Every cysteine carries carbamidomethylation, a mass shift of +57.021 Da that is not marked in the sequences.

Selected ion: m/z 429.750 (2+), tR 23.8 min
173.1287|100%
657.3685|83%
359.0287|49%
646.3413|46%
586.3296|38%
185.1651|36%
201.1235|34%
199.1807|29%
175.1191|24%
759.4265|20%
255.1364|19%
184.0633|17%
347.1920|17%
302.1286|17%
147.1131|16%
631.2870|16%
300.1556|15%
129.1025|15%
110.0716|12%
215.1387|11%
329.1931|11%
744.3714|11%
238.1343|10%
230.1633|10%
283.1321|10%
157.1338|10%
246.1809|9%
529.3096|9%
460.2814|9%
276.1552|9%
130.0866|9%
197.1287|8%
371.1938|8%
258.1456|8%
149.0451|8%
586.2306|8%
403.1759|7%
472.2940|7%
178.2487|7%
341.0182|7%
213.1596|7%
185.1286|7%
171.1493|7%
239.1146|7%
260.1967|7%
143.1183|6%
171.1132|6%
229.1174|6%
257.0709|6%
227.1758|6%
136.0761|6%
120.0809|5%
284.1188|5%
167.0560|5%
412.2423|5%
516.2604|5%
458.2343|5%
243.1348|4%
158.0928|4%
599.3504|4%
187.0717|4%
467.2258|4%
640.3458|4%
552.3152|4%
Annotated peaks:
147.1131 → y1
276.1552 → y2
347.1920 → y3
460.2814 → y4
646.3413 → y6
759.4265 → y7
213.1596 → b2
129.1025 → y1-H2O
130.0866 → y1-NH3
258.1456 → y2-H2O
185.1651 → a2
Assignment: VLGEIAEK - very strong
Modifications: none | Calculated monoisotopic mass: 857.4858 Da | Intensity explained: 21% | Bond coverage: 6 of 7 | Order not shown by the fragments: G3-E4

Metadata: The sample comes from Moorella thermoacetica ATCC 39073. The sample: strain: ATCC 39073. For digestion, trypsin was used. Fragmentation was carried out by HCD, with Orbitrap Fusion Lumos as the instrument.